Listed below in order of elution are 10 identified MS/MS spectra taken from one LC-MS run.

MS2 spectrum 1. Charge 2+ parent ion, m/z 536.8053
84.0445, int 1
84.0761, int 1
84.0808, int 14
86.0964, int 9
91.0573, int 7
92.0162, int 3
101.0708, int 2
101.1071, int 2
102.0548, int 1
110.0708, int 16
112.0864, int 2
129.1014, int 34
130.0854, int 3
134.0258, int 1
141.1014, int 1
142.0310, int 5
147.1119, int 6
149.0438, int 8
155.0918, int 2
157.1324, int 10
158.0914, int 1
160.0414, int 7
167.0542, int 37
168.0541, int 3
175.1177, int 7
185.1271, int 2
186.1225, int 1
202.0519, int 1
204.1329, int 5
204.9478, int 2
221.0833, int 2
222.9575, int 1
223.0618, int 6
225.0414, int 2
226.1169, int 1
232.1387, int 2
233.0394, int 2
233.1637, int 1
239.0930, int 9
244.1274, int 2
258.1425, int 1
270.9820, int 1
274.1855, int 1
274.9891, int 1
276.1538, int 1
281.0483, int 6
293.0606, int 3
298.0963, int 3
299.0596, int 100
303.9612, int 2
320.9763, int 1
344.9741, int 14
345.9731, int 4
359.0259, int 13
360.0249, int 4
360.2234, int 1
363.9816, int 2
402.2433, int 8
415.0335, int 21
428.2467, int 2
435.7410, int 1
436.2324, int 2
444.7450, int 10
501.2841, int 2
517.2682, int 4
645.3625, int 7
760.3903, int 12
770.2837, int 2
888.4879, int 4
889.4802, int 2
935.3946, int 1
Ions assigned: [(175.1177, "y1 +R"), (274.1855, "y2 +V"), (402.2433, "y4 +GA"), (517.2682, "y5 +D"), (645.3625, "y6 +K"), (760.3903, "y7 +D"), (888.4879, "y8 +K"), (444.7450, "y8++"), (501.2841, "y9++ +L"), (185.1271, "b2 +AL"), (428.2467, "b4 +KD"), (158.0914, "y1-NH3"), (435.7410, "y8-H2O++"), (436.2324, "y8-NH3++"), (157.1324, "a2"), (84.0808, "imm. K-NH3"), (86.0964, "imm. L/I"), (101.1071, "imm. K"), (112.0864, "imm. R-NH3")]
Candidates:
- ALKDKDGAVR (99%)
PTMs: none
Error: -7.1 ppm
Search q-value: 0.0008
Taxon: Nitrospira moscoviensis

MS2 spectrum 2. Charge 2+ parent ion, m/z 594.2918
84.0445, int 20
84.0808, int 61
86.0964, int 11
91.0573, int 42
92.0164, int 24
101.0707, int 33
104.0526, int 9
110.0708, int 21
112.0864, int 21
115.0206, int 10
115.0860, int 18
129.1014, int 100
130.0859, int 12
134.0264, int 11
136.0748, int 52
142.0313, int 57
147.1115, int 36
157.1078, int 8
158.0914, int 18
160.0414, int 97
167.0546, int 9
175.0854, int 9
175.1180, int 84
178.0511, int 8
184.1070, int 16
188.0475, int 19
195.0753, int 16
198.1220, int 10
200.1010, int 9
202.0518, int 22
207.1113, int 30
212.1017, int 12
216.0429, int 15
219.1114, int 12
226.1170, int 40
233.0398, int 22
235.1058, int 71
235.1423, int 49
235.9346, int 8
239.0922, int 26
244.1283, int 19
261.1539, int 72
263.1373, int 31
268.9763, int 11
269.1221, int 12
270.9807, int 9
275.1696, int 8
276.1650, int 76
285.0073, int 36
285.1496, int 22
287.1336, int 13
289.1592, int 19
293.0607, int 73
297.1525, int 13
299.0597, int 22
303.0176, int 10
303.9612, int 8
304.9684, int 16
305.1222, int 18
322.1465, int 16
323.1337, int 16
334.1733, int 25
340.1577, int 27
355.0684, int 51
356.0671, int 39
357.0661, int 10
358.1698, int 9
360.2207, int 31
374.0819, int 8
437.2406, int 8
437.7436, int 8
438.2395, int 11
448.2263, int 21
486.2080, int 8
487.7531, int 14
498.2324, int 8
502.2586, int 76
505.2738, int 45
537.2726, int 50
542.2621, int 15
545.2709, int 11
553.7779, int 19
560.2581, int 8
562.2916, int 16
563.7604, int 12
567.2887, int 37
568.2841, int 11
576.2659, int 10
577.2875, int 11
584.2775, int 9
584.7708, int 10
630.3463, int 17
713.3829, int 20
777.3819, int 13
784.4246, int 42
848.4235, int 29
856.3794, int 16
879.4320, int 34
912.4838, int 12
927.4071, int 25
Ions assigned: [(175.1180, "y1 +R"), (276.1650, "y2 +T"), (502.2586, "y4 +PE"), (630.3463, "y5 +K"), (777.3819, "y6 +M[+15.9949]"), (848.4235, "y7 +A"), (537.2726, "y9++ +PQ"), (212.1017, "b2 +NP"), (340.1577, "b3 +Q"), (157.1078, "y1-H2O"), (158.0914, "y1-NH3"), (784.4246, "y7-CH4SO"), (912.4838, "y8-CH4SO"), (505.2738, "y9-CH4SO++"), (195.0753, "b2-NH3"), (322.1465, "b3-H2O"), (323.1337, "b3-NH3"), (498.2324, "b9-H2O++"), (184.1070, "a2"), (562.2916, "parent-CH4SO++"), (84.0445, "imm. E-H2O"), (84.0808, "imm. K-NH3"), (101.0707, "imm. Q"), (104.0526, "imm. M"), (112.0864, "imm. R-NH3")]
Candidates:
- NPQAM[+15.9949]KPETR (99%)
PTMs: oxidation on M5
Error: -6.2 ppm
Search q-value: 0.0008
Taxon: Nitrospira moscoviensis

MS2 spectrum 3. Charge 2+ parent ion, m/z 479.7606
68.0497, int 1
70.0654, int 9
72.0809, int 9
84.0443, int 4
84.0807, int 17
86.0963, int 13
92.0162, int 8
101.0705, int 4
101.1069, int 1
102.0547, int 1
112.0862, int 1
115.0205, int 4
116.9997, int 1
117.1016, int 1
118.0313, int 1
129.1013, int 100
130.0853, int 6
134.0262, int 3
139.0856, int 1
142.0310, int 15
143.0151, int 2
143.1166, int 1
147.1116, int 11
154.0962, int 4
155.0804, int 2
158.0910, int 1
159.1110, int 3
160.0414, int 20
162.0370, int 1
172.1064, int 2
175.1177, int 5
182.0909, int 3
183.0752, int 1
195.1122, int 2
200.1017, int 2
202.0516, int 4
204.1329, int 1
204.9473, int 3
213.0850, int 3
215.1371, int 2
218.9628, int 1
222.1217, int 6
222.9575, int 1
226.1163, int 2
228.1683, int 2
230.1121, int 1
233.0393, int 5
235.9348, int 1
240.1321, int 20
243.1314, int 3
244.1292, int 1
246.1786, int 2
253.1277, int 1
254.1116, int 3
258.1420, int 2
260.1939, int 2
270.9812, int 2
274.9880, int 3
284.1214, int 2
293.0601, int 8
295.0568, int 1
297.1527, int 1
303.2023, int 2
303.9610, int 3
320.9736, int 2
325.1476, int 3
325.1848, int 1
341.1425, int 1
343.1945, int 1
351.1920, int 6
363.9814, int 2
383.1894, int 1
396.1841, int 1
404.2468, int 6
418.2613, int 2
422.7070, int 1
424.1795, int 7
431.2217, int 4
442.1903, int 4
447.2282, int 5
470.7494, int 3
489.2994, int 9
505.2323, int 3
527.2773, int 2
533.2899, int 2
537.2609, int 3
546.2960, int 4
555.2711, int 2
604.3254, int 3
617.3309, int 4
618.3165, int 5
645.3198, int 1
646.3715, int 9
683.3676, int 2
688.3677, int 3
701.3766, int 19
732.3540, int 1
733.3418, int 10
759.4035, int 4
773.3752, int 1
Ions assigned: [(147.1116, "y1 +K"), (260.1939, "y2 +I"), (418.2613, "y4 +GT"), (489.2994, "y5 +A"), (604.3254, "y6 +D"), (701.3766, "y7 +P"), (351.1920, "y7++"), (258.1420, "b2 +EK"), (129.1013, "y1-H2O"), (130.0853, "y1-NH3"), (683.3676, "y7-H2O"), (240.1321, "b2-H2O"), (102.0547, "a1"), (470.7494, "parent-H2O++"), (230.1121, "internal AGT"), (284.1214, "internal PDA"), (341.1425, "internal PDAG"), (343.1945, "internal AGTI"), (442.1903, "internal PDAGT"), (555.2711, "internal PDAGTI"), (70.0654, "imm. P"), (84.0443, "imm. E-H2O"), (84.0807, "imm. K-NH3"), (86.0963, "imm. L/I"), (101.1069, "imm. K")]
Candidates:
- EKPDAGTIK (99%)
PTMs: none
Error: -6.7 ppm
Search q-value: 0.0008
Taxon: Nitrospira moscoviensis

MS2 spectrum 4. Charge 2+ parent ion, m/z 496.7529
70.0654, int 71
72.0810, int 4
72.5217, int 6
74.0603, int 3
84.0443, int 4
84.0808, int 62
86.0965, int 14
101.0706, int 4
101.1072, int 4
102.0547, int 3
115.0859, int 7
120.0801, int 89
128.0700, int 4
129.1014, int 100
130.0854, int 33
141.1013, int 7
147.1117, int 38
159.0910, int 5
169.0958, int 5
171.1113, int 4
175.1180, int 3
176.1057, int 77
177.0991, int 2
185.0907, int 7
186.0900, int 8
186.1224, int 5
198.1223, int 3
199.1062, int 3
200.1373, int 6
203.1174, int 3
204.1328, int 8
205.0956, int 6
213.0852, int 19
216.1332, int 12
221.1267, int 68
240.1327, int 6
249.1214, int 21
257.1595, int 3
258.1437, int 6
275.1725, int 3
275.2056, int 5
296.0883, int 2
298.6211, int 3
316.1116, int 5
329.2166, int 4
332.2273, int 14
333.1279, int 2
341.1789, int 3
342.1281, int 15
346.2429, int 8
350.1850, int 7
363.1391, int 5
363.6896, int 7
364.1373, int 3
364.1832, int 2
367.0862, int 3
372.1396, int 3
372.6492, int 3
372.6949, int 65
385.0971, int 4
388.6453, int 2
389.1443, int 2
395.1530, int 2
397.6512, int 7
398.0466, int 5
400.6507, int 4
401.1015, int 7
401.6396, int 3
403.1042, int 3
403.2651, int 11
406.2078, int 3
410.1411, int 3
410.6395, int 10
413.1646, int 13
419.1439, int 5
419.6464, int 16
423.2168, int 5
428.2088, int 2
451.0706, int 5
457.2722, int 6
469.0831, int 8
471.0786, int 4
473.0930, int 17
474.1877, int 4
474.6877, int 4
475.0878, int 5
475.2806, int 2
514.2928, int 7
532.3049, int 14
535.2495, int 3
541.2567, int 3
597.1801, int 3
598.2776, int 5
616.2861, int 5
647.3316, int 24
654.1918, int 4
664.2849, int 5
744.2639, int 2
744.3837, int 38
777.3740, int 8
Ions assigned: [(147.1117, "y1 +K"), (275.1725, "y2 +Q"), (406.2078, "y3 +M"), (535.2495, "y4 +E"), (664.2849, "y5 +E"), (777.3740, "y6 +I"), (216.1332, "b2 +SK"), (329.2166, "b3 +I"), (129.1014, "y1-H2O"), (130.0854, "y1-NH3"), (257.1595, "y2-H2O"), (258.1437, "y2-NH3"), (198.1223, "b2-H2O"), (199.1062, "b2-NH3"), (84.0443, "imm. E-H2O"), (84.0808, "imm. K-NH3"), (86.0965, "imm. L/I"), (101.0706, "imm. Q"), (101.1072, "imm. K"), (102.0547, "imm. E")]
Candidates:
- SKIEEMQK (90%)
PTMs: none
Error: -9.6 ppm
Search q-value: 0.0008
Taxon: Nitrospira moscoviensis

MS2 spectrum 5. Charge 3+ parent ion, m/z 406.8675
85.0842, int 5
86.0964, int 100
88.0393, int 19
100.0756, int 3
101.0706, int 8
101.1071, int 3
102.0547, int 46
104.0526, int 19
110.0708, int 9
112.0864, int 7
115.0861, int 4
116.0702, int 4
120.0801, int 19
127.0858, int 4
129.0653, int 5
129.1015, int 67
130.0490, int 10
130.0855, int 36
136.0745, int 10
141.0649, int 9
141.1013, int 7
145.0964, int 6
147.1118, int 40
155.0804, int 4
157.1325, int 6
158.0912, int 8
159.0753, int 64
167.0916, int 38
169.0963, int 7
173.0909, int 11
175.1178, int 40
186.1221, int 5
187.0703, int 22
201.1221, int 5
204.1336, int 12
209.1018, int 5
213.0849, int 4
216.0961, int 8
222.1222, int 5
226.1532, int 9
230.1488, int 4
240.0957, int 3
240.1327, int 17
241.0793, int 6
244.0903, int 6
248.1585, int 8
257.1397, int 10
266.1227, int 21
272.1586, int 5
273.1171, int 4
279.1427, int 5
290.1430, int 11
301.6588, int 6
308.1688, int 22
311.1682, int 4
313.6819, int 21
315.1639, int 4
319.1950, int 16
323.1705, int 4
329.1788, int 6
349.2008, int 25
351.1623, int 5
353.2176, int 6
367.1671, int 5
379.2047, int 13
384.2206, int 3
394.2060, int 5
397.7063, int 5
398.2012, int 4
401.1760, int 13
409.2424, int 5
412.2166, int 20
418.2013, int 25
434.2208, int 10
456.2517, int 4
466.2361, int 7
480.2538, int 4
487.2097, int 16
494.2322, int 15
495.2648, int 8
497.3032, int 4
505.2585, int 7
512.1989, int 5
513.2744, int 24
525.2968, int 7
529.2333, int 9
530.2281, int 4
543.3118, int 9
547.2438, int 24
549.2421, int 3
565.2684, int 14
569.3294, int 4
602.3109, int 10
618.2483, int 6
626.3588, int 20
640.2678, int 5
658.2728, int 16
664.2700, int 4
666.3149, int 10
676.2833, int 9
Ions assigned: [(175.1178, "y1 +R"), (290.1430, "y2 +D"), (418.2013, "y3 +Q"), (547.2438, "y4 +E"), (676.2833, "y5 +E"), (543.3118, "b5"), (272.1586, "b5++"), (158.0912, "y1-NH3"), (273.1171, "y2-NH3"), (401.1760, "y3-NH3"), (529.2333, "y4-H2O"), (658.2728, "y5-H2O"), (240.1327, "b2-H2O"), (412.2166, "b4-H2O"), (525.2968, "b5-H2O"), (102.0547, "a1"), (230.1488, "a2"), (86.0964, "imm. L/I"), (88.0393, "imm. D"), (101.0706, "imm. Q"), (101.1071, "imm. K"), (112.0864, "imm. R-NH3")]
Candidates:
- EKTALEEQDR (98%)
PTMs: none
Error: -6.7 ppm
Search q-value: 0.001
Taxon: Nitrospira moscoviensis
Probable second peptide in the scan: KGEGDMPATEGK, charge 3, m/z 407.19; its peaks: y1 147.1118, b2 186.1221, y2 204.1336, b3 315.1639, y4 434.2208, b5 487.2097, y5 505.2585, y6 602.3109, b6 618.2483

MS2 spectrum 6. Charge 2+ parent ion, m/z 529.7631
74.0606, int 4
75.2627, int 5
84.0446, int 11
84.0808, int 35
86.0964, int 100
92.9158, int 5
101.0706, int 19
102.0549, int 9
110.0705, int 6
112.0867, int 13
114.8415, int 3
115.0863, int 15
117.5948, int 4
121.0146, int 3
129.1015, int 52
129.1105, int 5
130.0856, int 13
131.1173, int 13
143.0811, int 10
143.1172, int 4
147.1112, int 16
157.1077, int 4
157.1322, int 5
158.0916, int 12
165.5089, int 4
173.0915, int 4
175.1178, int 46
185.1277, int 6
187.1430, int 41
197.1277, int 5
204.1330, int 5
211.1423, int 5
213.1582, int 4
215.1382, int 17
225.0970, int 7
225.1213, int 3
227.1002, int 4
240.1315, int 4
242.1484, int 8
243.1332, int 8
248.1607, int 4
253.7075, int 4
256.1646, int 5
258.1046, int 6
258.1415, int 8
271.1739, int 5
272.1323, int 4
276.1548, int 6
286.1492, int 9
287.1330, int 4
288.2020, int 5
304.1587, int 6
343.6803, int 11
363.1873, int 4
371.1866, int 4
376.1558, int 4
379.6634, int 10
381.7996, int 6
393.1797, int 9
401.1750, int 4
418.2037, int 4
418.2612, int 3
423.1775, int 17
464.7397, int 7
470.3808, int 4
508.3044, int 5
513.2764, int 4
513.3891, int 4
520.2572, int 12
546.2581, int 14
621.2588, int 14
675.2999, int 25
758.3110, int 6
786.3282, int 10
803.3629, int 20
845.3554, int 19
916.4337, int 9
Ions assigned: [(175.1178, "y1 +R"), (304.1587, "y2 +E"), (418.2037, "y3 +N"), (546.2581, "y4 +Q"), (675.2999, "y5 +E"), (803.3629, "y6 +Q"), (916.4337, "y7 +L"), (143.0811, "b2 +AA"), (256.1646, "b3 +L"), (157.1077, "y1-H2O"), (158.0916, "y1-NH3"), (286.1492, "y2-H2O"), (287.1330, "y2-NH3"), (401.1750, "y3-NH3"), (786.3282, "y6-NH3"), (393.1797, "y6-H2O++"), (115.0863, "a2"), (84.0446, "imm. E-H2O"), (86.0964, "imm. L/I"), (101.0706, "imm. Q"), (102.0549, "imm. E"), (112.0867, "imm. R-NH3")]
Candidates:
- AALQEQNER (99%)
PTMs: none
Error: -3.4 ppm
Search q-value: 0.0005
Taxon: Nitrospira moscoviensis

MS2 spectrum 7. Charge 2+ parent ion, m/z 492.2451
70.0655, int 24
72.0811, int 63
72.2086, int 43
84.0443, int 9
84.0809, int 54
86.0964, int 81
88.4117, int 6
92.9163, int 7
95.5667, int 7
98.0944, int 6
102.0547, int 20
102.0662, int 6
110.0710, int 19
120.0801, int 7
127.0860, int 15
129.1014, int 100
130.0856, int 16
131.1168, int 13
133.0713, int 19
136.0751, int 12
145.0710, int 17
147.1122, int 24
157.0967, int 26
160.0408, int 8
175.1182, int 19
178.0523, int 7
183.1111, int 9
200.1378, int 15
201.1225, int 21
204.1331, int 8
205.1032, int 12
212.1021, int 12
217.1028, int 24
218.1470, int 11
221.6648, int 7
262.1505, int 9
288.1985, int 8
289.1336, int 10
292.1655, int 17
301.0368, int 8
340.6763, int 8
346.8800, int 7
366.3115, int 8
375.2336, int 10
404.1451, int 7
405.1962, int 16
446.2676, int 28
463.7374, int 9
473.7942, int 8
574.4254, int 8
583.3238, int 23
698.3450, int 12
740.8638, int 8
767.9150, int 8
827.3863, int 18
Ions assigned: [(175.1182, "y1 +R"), (262.1505, "y2 +S"), (375.2336, "y3 +L"), (446.2676, "y4 +A"), (583.3238, "y5 +H"), (292.1655, "y5++"), (698.3450, "y6 +D"), (827.3863, "y7 +E"), (463.7374, "y8++ +V"), (157.0967, "b2 +GV"), (405.1962, "b8++"), (340.6763, "y6-H2O++"), (129.1014, "a2"), (183.1111, "internal LS-H2O"), (201.1225, "internal LS"), (72.0811, "imm. V"), (84.0443, "imm. E-H2O"), (86.0964, "imm. L/I"), (102.0547, "imm. E"), (110.0710, "imm. H")]
Candidates:
- GVEDHALSR (99%)
PTMs: none
Error: -7.7 ppm
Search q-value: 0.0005
Taxon: Nitrospira moscoviensis

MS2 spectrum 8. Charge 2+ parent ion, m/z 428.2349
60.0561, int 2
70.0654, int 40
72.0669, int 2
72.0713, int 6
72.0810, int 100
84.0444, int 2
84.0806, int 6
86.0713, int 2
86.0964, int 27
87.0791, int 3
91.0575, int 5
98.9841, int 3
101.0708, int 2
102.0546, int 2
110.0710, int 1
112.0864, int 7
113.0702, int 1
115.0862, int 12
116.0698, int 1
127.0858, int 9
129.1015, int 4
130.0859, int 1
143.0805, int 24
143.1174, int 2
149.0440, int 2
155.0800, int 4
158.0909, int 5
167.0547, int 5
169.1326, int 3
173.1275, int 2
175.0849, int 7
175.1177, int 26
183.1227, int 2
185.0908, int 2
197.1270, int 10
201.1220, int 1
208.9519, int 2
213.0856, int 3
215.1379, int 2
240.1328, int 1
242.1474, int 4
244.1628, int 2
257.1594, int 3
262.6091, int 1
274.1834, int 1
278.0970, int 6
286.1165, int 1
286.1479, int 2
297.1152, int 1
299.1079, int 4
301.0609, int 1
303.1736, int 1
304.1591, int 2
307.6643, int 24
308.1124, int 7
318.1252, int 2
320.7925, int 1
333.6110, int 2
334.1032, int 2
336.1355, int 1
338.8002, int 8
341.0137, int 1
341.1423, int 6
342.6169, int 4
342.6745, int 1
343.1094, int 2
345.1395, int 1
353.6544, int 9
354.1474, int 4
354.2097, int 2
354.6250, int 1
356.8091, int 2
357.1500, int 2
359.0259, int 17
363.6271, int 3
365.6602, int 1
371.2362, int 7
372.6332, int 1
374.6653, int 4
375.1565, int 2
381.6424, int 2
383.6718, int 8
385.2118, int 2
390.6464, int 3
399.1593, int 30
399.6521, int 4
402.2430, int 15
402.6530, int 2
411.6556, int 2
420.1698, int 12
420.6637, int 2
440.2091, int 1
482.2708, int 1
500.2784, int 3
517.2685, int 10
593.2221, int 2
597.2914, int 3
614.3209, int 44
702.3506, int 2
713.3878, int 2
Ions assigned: [(175.1177, "y1 +R"), (274.1834, "y2 +V"), (402.2430, "y3 +Q"), (517.2685, "y4 +D"), (614.3209, "y5 +P"), (307.6643, "y5++"), (713.3878, "y6 +V"), (143.0805, "b2 +AA"), (242.1474, "b3 +V"), (158.0909, "y1-NH3"), (257.1594, "y2-NH3"), (597.2914, "y5-NH3"), (115.0862, "a2"), (169.1326, "internal VP-CO"), (185.0908, "internal PD-CO"), (197.1270, "internal VP"), (213.0856, "internal PD"), (341.1423, "internal PDQ"), (440.2091, "internal VPDQ"), (70.0654, "imm. P"), (72.0810, "imm. V"), (84.0444, "imm. Q-NH3"), (101.0708, "imm. Q"), (112.0864, "imm. R-NH3")]
Candidates:
- AAVPDQVR (99%)
PTMs: none
Error: -6.7 ppm
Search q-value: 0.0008
Taxon: Nitrospira moscoviensis

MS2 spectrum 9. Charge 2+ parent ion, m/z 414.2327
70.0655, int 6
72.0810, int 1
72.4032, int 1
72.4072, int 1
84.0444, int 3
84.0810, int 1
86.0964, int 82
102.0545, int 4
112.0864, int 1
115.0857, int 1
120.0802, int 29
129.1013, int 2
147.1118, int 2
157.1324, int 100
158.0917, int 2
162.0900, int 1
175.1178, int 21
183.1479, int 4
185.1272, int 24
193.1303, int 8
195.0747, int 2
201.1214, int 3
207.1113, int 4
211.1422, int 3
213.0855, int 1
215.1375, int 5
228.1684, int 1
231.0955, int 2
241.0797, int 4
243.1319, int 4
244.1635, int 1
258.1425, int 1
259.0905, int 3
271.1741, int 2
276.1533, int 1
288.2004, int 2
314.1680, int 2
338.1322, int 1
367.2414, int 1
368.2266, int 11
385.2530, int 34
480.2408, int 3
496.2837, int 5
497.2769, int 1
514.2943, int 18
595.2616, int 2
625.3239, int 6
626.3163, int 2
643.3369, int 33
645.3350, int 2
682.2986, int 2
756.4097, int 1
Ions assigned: [(175.1178, "y1 +R"), (288.2004, "y2 +I"), (385.2530, "y3 +P"), (514.2943, "y4 +E"), (643.3369, "y5 +E"), (185.1272, "b2 +AL"), (314.1680, "b3 +E"), (158.0917, "y1-NH3"), (271.1741, "y2-NH3"), (367.2414, "y3-H2O"), (368.2266, "y3-NH3"), (496.2837, "y4-H2O"), (625.3239, "y5-H2O"), (626.3163, "y5-NH3"), (157.1324, "a2"), (183.1479, "internal PI-CO"), (211.1422, "internal PI"), (215.1375, "internal LE-CO"), (231.0955, "internal EE-CO"), (241.0797, "internal EE-H2O"), (243.1319, "internal LE"), (259.0905, "internal EE"), (70.0655, "imm. P"), (84.0444, "imm. E-H2O"), (86.0964, "imm. L/I"), (102.0545, "imm. E"), (112.0864, "imm. R-NH3")]
Candidates:
- ALEEPIR (99%)
PTMs: none
Error: -4.9 ppm
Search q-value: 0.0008
Taxon: Nitrospira moscoviensis

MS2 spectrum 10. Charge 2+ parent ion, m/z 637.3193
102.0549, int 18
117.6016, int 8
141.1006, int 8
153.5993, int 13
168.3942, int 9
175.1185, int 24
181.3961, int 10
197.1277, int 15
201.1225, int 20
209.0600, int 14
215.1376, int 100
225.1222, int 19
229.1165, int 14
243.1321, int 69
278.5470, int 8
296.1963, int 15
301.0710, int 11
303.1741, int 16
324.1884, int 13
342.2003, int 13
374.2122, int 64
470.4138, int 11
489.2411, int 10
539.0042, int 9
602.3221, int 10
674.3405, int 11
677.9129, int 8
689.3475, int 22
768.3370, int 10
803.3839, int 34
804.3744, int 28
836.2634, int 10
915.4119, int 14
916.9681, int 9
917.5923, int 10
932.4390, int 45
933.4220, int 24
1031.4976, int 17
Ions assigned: [(175.1185, "y1 +R"), (303.1741, "y3 +GA"), (374.2122, "y4 +A"), (489.2411, "y5 +D"), (602.3221, "y6 +L"), (689.3475, "y7 +S"), (803.3839, "y8 +N"), (932.4390, "y9 +E"), (1031.4976, "y10 +V"), (243.1321, "b2 +EL"), (342.2003, "b3 +V"), (915.4119, "y9-NH3"), (225.1222, "b2-H2O"), (324.1884, "b3-H2O"), (102.0549, "a1"), (215.1376, "a2"), (201.1225, "internal SL"), (229.1165, "internal VE")]
Candidates:
- ELVENSLDAGAR (99%)
PTMs: none
Error: -5.5 ppm
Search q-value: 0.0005
Taxon: Nitrospira moscoviensis

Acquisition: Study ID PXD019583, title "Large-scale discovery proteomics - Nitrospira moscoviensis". Biological source: Nitrospira moscoviensis. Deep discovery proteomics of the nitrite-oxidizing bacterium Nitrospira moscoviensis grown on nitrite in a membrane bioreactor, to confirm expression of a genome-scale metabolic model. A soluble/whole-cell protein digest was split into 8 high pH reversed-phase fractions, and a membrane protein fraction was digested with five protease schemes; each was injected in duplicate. Conditions of this sample: run type: fraction series; strain: M-1; genome: NZ_CP011801.1; material: cells; medium: NOB mineral salts medium with nitrite; setting: membrane bioreactor, steady state; extract: soluble protein fraction, high pH reversed-phase fractionated; fraction: high pH fraction 1. Peptides were generated by digestion with trypsin. The data come from Q Exactive.